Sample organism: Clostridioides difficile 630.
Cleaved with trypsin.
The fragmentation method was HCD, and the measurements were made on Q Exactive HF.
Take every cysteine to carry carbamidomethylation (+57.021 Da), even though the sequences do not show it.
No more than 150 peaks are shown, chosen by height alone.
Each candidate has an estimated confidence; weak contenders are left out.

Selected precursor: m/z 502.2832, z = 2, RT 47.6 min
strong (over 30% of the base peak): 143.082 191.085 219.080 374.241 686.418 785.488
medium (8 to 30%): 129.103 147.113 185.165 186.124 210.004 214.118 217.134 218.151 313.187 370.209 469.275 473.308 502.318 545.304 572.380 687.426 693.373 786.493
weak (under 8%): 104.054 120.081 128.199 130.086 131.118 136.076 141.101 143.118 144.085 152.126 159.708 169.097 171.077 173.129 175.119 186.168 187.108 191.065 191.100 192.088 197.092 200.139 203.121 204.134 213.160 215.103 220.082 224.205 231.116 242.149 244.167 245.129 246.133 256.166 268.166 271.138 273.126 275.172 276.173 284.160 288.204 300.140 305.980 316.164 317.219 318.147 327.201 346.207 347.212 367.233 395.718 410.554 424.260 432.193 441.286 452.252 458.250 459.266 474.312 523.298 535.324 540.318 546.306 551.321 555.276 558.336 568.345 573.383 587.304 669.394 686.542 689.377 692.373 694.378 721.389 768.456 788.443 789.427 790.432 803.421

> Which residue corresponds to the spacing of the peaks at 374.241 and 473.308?
The gap is 99.067, which matches valine (V), residue mass 99.068.

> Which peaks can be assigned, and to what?
  191.085 a2
  219.080 b2
  686.418 y7
  785.488 y8
  374.241 y4
  473.308 y5
  214.118 VN internal
  129.103 y1-H2O
  218.151 y2
  572.380 y6
  313.187 VNV internal
  370.209 NVVG internal
  786.493 y8 M+1
  687.426 y7 M+1
  147.113 y1
  186.124 VN-CO internal
  203.121 MV-CO internal
  256.166 VVG internal
  317.219 y3
  104.054 imm. M
  130.086 y1-NH3
  192.088 a2 M+1
  200.139 y2-H2O
  669.394 y7-NH3
  474.312 y5 M+1
  573.383 y6 M+1
  318.147 b3
  231.116 MV internal
  327.201 VGVA internal
  432.193 b4
  220.082 b2 M+1
  768.456 y8-NH3
  300.140 b3-H2O

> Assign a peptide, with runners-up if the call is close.
SMVNVVGVAK (99%)